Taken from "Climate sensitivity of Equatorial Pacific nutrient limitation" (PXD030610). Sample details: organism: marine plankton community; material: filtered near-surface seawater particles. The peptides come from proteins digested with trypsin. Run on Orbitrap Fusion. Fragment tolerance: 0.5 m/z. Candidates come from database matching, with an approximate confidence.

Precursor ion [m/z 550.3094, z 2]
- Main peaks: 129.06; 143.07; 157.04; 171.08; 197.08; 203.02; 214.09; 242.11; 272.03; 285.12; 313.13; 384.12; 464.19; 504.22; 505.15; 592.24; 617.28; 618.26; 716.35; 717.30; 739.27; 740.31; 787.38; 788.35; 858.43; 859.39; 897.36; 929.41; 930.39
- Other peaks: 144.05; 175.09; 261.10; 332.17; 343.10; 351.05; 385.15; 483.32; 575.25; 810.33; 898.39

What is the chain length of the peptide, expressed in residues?
It has 12 residues.

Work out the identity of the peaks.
{"261.10": "y2", "332.17": "y3", "504.22": "y5", "617.28": "y6", "716.35": "y7", "787.38": "y8", "858.43": "y9", "929.41": "y10", "171.08": "b2", "242.11": "b3", "313.13": "b4", "384.12": "b5", "483.32": "b6", "129.06": "y1-H2O", "143.07": "a2", "214.09": "a3", "285.12": "a4", "505.15": "y5 isotope", "618.26": "y6 isotope", "717.30": "y7 isotope", "788.35": "y8 isotope", "859.39": "y9 isotope", "930.39": "y10 isotope"}

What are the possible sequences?
AVAAAVLGDANK (high)